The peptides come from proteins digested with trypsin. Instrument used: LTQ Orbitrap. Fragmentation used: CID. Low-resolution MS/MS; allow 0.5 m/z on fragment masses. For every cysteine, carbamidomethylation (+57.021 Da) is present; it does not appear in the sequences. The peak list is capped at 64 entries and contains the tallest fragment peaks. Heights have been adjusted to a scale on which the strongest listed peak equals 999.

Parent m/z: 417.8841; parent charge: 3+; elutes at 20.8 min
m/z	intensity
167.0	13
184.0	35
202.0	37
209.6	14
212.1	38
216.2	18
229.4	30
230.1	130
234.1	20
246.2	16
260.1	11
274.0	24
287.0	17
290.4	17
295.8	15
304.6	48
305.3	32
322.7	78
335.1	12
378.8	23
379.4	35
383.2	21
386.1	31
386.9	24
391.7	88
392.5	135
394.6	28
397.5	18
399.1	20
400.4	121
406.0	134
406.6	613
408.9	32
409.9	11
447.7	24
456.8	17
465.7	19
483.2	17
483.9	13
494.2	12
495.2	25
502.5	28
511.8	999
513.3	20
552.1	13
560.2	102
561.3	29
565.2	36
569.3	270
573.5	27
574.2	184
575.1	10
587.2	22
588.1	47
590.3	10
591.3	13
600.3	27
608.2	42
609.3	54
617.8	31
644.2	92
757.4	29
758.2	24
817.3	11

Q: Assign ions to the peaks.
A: 234.1 [y2 +SK], 644.2 [y6], 757.4 [y7 +L], 379.4 [y7^2], 447.7 [y8^2 +H], 511.8 [y10^2 +GA], 569.3 [y11^2 +D], 230.1 [b2 +ND], 495.2 [b5 +GAH], 608.2 [b6 +L], 304.6 [b6^2], 400.4 [y4-H2O], 560.2 [y11-H2O^2], 212.1 [b2-H2O], 202.0 [a2]

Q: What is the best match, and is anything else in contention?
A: NDGAHLPELASK - 0.99

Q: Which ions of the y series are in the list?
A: y2, y6, y7, y8, y10 and y11.

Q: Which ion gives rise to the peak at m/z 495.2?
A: Ion b5 is the peak at m/z 495.2: the first 5 residues (NDGAH), charge 1+.

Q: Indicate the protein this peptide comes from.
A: Carbon starvation protein CstA (C8U37_12813, A0A2T5I9I1), residues 106 to 117.